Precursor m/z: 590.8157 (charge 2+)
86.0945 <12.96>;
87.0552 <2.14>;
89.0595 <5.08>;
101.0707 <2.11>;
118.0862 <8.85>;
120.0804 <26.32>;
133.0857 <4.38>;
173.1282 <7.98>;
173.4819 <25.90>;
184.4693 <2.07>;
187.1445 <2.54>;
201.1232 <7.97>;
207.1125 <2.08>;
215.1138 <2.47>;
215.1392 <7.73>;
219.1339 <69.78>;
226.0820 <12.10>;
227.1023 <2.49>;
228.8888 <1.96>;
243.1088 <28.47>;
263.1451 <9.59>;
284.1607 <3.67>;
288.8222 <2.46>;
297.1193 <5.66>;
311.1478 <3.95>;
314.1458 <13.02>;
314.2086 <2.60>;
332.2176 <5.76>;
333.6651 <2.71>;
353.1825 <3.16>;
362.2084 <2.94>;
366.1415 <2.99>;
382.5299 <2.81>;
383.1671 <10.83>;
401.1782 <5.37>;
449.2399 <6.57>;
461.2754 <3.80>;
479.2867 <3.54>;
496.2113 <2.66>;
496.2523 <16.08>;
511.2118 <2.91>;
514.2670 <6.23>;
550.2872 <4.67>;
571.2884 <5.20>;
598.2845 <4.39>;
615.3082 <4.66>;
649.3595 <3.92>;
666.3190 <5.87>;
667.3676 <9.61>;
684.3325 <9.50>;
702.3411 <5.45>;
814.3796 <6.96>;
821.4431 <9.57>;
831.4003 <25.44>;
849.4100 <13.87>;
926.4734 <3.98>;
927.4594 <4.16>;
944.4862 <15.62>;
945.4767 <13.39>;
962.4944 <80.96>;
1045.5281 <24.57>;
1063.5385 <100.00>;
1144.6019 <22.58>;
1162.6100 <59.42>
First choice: NQASITSFLTV
Certainty: near certain
Also possible: none in contention
Modifications: none; Chemical formula: C52H85N13O18; Theoretical neutral mass: 1179.6136 Da; Precursor mass error: +2.8 ppm; Intensity explained: 72%; Bond coverage: 9 of 10; Species: Homo sapiens; Precursor neutral mass: 1179.617 Da; Residues whose order the peaks leave open: N1-Q2
Marked peaks:
86.0945 <12.96> (imm L/I);
87.0552 <2.14> (a1);
89.0595 <5.08> (n/a);
101.0707 <2.11> (imm Q);
118.0862 <8.85> (y1);
120.0804 <26.32> (imm F);
133.0857 <4.38> (n/a);
173.1282 <7.98> (n/a);
173.4819 <25.90> (n/a);
184.4693 <2.07> (n/a);
187.1445 <2.54> (internal IT-CO);
201.1232 <7.97> (y2-H2O);
207.1125 <2.08> (n/a);
215.1138 <2.47> (a2);
215.1392 <7.73> (internal IT);
219.1339 <69.78> (y2);
226.0820 <12.10> (b2-NH3);
227.1023 <2.49> (n/a);
228.8888 <1.96> (n/a);
243.1088 <28.47> (b2);
263.1451 <9.59> (n/a);
284.1607 <3.67> (n/a);
288.8222 <2.46> (n/a);
297.1193 <5.66> (b3-NH3);
311.1478 <3.95> (n/a);
314.1458 <13.02> (b3);
314.2086 <2.60> (y3-H2O);
332.2176 <5.76> (y3);
333.6651 <2.71> (n/a);
353.1825 <3.16> (n/a);
362.2084 <2.94> (internal FLT);
366.1415 <2.99> (n/a);
382.5299 <2.81> (n/a);
383.1671 <10.83> (b4-H2O);
401.1782 <5.37> (b4);
449.2399 <6.57> (internal ITSF);
461.2754 <3.80> (y4-H2O);
479.2867 <3.54> (y4);
496.2113 <2.66> (n/a);
496.2523 <16.08> (b5-H2O);
511.2118 <2.91> (n/a);
514.2670 <6.23> (b5);
550.2872 <4.67> (n/a);
571.2884 <5.20> (n/a);
598.2845 <4.39> (b6-NH3);
615.3082 <4.66> (b6);
649.3595 <3.92> (y6-H2O);
666.3190 <5.87> (n/a);
667.3676 <9.61> (y6);
684.3325 <9.50> (b7-H2O);
702.3411 <5.45> (b7);
814.3796 <6.96> (n/a);
821.4431 <9.57> (n/a);
831.4003 <25.44> (b8-H2O);
849.4100 <13.87> (b8);
926.4734 <3.98> (n/a);
927.4594 <4.16> (n/a);
944.4862 <15.62> (b9-H2O);
945.4767 <13.39> (n/a);
962.4944 <80.96> (b9);
1045.5281 <24.57> (b10-H2O);
1063.5385 <100.00> (b10);
1144.6019 <22.58> (n/a);
1162.6100 <59.42> (n/a)

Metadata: The material is from Homo sapiens. Recorded for this sample: run type: fraction series; strain: SK-N-MC expressing HLA-A*02:01; material: cells; health: Ewing sarcoma; treatment: untreated; extract: HLA class I peptides (bb7.2 immunoprecipitation); fraction: 3. Protease digestion: not performed. Measured on Orbitrap Fusion.